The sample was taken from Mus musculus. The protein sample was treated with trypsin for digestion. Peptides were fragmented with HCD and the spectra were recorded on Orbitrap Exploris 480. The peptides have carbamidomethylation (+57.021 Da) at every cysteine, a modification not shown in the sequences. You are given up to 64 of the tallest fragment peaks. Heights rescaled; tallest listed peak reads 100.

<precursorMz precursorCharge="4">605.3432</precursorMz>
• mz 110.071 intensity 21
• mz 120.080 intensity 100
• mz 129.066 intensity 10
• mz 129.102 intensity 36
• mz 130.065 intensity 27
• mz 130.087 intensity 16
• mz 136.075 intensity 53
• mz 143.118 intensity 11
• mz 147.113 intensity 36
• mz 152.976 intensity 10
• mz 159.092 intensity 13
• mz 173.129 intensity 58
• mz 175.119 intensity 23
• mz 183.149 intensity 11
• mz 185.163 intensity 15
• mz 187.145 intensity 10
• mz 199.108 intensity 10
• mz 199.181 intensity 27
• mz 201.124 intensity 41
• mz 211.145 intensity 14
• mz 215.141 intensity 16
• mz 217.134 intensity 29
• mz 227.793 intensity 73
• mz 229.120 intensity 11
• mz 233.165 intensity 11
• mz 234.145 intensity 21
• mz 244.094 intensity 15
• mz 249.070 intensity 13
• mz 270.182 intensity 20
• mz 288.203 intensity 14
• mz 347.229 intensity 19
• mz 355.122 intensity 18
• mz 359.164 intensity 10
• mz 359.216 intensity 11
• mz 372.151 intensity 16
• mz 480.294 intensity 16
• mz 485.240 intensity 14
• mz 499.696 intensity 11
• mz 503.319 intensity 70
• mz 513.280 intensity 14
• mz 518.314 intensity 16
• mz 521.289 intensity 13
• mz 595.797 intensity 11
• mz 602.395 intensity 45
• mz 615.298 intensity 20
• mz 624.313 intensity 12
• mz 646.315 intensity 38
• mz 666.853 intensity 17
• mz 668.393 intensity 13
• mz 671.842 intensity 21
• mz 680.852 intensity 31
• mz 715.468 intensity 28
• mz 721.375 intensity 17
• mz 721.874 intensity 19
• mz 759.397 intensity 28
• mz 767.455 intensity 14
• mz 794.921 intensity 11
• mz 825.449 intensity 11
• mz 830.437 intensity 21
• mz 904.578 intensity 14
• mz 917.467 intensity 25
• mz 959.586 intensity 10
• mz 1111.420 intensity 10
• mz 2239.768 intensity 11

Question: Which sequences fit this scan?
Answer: QDQIQQVVNHGLVPFLVGVLSK
Estimated confidence: almost certain

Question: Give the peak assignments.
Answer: 110.071: imm H, 120.080: imm F, 129.102: y1-H2O, 130.087: y1-NH3, 147.113: y1, 173.129: LS-CO internal, 201.124: LS internal, 215.141: y4-NH3^2, 234.145: y2, 244.094: b2, 270.182: GLV internal, 347.229: y3, 355.122: b3-NH3, 372.151: b3, 480.294: y9^2, 485.240: b4, 503.319: y5, 595.797: b10^2, 602.395: y6, 615.298: b11-H2O^2, 624.313: b11^2, 671.842: b12-H2O^2, 680.852: b12^2, 715.468: y7, 721.375: b13-H2O^2, 721.874: b13-NH3^2, 959.586: y9

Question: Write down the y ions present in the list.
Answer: y1, y2, y3, y5, y6, y7 and y9.

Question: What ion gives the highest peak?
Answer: The peak at m/z 120.080 is assigned to imm F, which represents the immonium ion of phenylalanine.

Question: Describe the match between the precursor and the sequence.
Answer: theoretical_mz=605.3430; error=+0.3 ppm.

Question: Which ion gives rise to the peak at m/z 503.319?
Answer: The identity of the m/z 503.319 peak is y5: the last 5 residues (GVLSK), charge 1+.